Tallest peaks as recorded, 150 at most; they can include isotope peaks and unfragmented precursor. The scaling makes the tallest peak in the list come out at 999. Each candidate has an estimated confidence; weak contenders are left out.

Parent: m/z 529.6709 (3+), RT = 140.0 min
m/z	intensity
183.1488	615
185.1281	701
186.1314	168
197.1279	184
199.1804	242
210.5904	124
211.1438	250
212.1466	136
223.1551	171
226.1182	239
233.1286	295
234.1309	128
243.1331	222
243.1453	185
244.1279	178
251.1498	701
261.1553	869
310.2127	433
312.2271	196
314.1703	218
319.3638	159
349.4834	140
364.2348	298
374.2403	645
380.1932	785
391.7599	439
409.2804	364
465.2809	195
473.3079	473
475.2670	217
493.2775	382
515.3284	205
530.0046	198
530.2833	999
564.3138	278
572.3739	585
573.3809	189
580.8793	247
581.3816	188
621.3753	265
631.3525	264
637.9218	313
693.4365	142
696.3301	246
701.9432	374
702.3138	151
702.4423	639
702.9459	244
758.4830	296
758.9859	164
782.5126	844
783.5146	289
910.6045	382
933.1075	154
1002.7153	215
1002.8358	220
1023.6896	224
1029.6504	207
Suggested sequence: ALELHLKPIVVINK - 99%
Elemental formula: C75H131N19O18
Calculated mass: 1585.9919 Da
Share of listed intensity explained: 65%
Cleavages seen: 11 of 13
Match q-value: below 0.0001
Protein: Large ribosomal subunit assembly factor BipA (typA, Q8KCJ5)
Location: 118-131
Order not shown by the fragments: P8-I9, N13-K14
Fragment assignments:
183.15,internal PI-CO
185.13,b2
186.13,b2 13C
211.14,internal PI
223.16,internal LH-CO
243.13,internal LE
243.15,y2-H2O
244.13,y2-NH3
251.15,internal LH
261.16,y2
310.21,internal PIV
312.23,internal IVV
314.17,b3
364.23,internal LHL
374.24,y3
380.19,internal ELH
391.76,y7^2
409.28,internal PIVV
473.31,y4
493.28,internal LELH
564.31,b5
572.37,y5
573.38,y5 13C
580.88,y10^2
581.38,y10^2 13C
701.94,y12^2
758.48,y13^2
758.99,y13^2 13C
782.51,y7
783.51,y7 13C
910.60,y8
1023.69,y9

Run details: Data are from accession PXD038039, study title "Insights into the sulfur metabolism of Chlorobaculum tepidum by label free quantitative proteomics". organism=Chlorobaculum tepidum TLS. The sample: material: whole cell lysate; time: 20 hours post incubation. The digest was prepared with trypsin. Precursor fragmentation: HCD.